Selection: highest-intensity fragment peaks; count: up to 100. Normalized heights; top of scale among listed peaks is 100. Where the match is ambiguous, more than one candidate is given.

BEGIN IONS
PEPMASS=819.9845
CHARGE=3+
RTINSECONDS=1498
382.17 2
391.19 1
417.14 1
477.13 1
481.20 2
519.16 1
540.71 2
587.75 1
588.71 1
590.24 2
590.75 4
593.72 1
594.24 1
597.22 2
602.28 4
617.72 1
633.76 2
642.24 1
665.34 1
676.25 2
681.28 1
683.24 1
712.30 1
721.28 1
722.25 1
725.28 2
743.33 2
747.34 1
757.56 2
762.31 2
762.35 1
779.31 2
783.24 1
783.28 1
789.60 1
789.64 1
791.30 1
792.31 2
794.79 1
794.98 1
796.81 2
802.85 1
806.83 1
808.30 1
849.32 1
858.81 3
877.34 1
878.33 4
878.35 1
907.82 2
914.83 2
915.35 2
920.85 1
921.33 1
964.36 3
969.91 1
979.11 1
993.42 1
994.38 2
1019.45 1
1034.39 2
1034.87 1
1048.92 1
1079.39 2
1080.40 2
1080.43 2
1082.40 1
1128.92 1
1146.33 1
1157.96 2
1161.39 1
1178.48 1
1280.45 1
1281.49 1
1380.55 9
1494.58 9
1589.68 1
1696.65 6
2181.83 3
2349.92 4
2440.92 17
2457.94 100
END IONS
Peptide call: WGMGIC(cam)AELC(cam)SNDSDC(cam)PNDEK
Chance of being right: 0.90
PTMs: carbamidomethylation on C6, carbamidomethylation on C10 and carbamidomethylation on C16
Formula: C97H148N28O39S4
Calculated mass: 2456.9341 Da
Matched intensity: 52%
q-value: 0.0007
Precursor neutral mass: 2456.932 Da
Stretches of unproven order: W1-C10, P17-N18, D19-K21
Peak identities: 2457.94 (precursor) | 1494.58 (b13) | 1696.65 (b15) | 602.28 (y5) | 964.36 (y8) | 1080.40 (y9 13C) | 1079.39 (y9) | 597.22 (y10^2) | 762.31 (y6) | 1280.45 (y11) | 878.35 (y7 13C) | 877.34 (y7) | 391.19 (y3) | 588.71 (y10-17^2) | 1178.48 (b10)

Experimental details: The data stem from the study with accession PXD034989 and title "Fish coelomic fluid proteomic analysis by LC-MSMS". Recorded for this sample: organism: Oncorhynchus mykiss. Protease for the digest: trypsin. MS instrument: timsTOF Pro.